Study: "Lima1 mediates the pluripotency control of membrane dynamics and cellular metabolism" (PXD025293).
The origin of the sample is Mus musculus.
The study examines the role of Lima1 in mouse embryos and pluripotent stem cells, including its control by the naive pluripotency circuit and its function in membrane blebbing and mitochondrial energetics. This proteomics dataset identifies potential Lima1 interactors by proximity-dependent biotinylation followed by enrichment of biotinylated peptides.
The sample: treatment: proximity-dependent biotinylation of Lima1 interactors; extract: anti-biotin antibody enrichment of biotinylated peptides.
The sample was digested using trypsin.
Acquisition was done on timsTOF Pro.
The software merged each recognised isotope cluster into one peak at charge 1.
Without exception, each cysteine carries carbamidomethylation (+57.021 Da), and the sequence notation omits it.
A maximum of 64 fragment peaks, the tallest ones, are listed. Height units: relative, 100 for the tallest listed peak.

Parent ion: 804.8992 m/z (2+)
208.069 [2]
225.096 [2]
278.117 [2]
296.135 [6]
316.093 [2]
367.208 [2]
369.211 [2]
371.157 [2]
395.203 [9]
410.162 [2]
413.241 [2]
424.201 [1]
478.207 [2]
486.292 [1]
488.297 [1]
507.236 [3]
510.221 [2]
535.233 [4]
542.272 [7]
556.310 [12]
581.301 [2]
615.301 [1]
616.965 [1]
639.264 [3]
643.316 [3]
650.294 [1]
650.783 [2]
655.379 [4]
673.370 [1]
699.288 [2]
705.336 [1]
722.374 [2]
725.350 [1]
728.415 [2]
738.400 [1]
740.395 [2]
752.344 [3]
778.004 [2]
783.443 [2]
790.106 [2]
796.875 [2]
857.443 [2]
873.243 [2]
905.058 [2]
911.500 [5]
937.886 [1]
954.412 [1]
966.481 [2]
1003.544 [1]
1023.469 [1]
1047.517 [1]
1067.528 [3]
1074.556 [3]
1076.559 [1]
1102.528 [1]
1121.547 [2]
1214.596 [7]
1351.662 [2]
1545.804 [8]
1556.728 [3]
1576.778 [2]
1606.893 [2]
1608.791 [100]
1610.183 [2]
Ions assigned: [(510.22, "y4"), (639.26, "y5"), (752.34, "y6"), (966.48, "y8"), (1067.53, "y9"), (1214.60, "y10"), (225.10, "b2"), (296.14, "b3"), (395.20, "b4"), (542.27, "b5"), (643.32, "b6"), (857.44, "b8"), (738.40, "b7-H2O"), (367.21, "a4"), (1608.79, "parent")]
Proposed sequence: SHAVFTITIESM[Oxidation]EK (99%)
Modified residues: oxidation on M12
Chemical formula: C70H113N17O24S
Precursor error: -1.7 ppm
Share of listed intensity explained: 58%
Cleavages seen: 8 of 13
Protein: Kinesin-like protein KIF15 (Kif15, Q6P9L6)
Protein positions: 236-249
Taxon: Mus musculus
Neutral mass: 1607.784 Da